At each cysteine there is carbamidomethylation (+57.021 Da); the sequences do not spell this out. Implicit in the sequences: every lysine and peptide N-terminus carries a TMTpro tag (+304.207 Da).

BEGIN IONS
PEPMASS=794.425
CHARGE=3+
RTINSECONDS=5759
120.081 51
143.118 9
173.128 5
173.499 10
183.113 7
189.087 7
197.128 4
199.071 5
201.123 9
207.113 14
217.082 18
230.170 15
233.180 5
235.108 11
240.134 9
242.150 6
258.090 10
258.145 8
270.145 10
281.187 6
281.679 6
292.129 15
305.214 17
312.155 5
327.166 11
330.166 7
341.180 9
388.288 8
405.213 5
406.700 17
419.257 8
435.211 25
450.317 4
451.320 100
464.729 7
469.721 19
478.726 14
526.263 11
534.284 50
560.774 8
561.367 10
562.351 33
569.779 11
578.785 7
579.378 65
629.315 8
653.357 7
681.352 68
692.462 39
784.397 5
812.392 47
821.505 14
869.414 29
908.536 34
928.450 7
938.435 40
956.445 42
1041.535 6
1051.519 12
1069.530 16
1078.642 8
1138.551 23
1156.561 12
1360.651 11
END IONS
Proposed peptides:
- NDFMGSLSFGISELQK	99%
PTMs: only the fixed ones
Bond coverage: 15 of 15
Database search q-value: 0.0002
Order not fixed by the main ion series: none
Fragment matches:
120.081	F immonium
173.128	int SL-CO
183.113	int SL-H2O
189.087	int SE-CO
199.071	int SE-H2O
201.123	int SL
207.113	int SF-CO
217.082	int SE
235.108	int SF
240.134	int GSL-H2O
242.150	int LQ
258.145	int GSL
281.679	y_2-NH3^2
292.129	int SFG
305.214	tag ion
312.155	int ISE-H2O
330.166	int ISE
405.213	int LSFG
419.257	b_1
451.320	y_1
534.284	b_2
561.367	y_2-H2O
562.351	y_2-NH3
579.378	y_2
653.357	a_3
681.352	b_3
692.462	y_3
784.397	a_4
812.392	b_4
821.505	y_4
869.414	b_5
908.536	y_5
928.450	a_6
938.435	b_6-H2O
956.445	b_6
1041.535	a_7
1051.519	b_7-H2O
1069.530	b_7
1078.642	y_7
1138.551	b_8-H2O
1156.561	b_8
1360.651	b_10

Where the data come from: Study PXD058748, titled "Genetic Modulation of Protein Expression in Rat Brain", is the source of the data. Source organism: Rattus norvegicus. The protein sample was treated with trypsin for digestion. Setup: Orbitrap Fusion, HCD.